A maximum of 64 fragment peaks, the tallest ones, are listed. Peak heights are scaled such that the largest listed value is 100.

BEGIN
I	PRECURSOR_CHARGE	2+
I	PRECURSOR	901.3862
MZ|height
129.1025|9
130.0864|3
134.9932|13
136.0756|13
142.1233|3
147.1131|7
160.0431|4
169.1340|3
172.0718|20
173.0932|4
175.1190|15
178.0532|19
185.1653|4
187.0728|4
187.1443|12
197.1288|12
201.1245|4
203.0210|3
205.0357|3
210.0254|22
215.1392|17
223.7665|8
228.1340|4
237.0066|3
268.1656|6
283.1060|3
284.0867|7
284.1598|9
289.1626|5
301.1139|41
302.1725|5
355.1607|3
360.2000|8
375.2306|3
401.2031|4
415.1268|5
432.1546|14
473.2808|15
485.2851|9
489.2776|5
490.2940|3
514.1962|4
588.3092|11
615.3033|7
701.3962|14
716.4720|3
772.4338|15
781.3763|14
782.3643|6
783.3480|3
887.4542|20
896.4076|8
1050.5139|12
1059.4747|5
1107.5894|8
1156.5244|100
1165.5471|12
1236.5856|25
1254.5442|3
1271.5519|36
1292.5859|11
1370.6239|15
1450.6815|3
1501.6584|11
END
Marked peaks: Y immonium at 136.08, b2 at 172.07, y1 at 175.12, GE internal at 187.07, SL internal at 201.12, b3-H2O at 283.11, b3-NH3 at 284.09, b3 at 301.11, y3 at 375.23, b4-NH3 at 415.13, b4 at 432.15, y4 at 489.28, b5-NH3 at 514.20, y6 at 781.38, y7 at 896.41, y8 at 1059.47, y9 at 1156.52, y10 at 1271.55, y11 at 1370.62, y12 at 1501.66
Proposed sequence: NGEMVDPYDYENSLR
Assignment confidence: 0.99
Calculated monoisotopic mass: 1800.7625 Da; Mass error: -2.6 ppm; Protein: Chitin synthase 1 (CHS1, P08004); Location: 258-272

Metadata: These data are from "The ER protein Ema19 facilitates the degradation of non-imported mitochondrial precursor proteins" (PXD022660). Species listed for the study: Chlamydomonas reinhardtii and Saccharomyces cerevisiae. Recorded for this sample: material: cell lysate; medium: full medium with 2% glucose; extract: GFP-Trap co-immunoprecipitation, on-bead tryptic digest. Proteins were digested with trypsin. The experiment used Q Exactive HF as its mass spectrometer. Peaks come from MaxQuant's processed lists, in which most multiply charged fragments are given as 1+.